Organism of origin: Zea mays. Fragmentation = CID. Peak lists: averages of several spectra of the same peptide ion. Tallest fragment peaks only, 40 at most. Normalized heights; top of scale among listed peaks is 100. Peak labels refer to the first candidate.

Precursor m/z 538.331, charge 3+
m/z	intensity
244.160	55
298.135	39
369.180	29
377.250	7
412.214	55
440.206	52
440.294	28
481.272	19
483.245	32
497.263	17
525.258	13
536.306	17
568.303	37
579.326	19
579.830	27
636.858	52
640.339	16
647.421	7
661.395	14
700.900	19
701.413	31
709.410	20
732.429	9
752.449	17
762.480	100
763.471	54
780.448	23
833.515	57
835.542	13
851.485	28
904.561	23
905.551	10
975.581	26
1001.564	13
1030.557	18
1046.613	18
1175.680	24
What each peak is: 244.160 = y2, 440.294 = y4, 762.480 = y7, 833.515 = y8, 904.561 = y9, 975.581 = y10, 1046.613 = y11, 1175.680 = y12, 636.858 = y13^2, 700.900 = y14^2, 709.410 = b7, 780.448 = b8, 851.485 = b9, 579.326 = y12-H2O^2, 579.830 = y12-NH3^2, 752.449 = a8, 298.135 = int PEA, 440.206 = int PEAAA, 701.413 = y14^2 M+1, 763.471 = y7 M+1, 905.551 = y9 M+1
Top hit: LVKPEAAAAPKPPVPK
P(correct): 0.99
Competing matches: n/a
Modifications: none; Intensity explained: 70%; Bonds covered: 10 of 15; Residues whose order the peaks leave open: L1-V2, P10-P12, P13-V14, P15-K16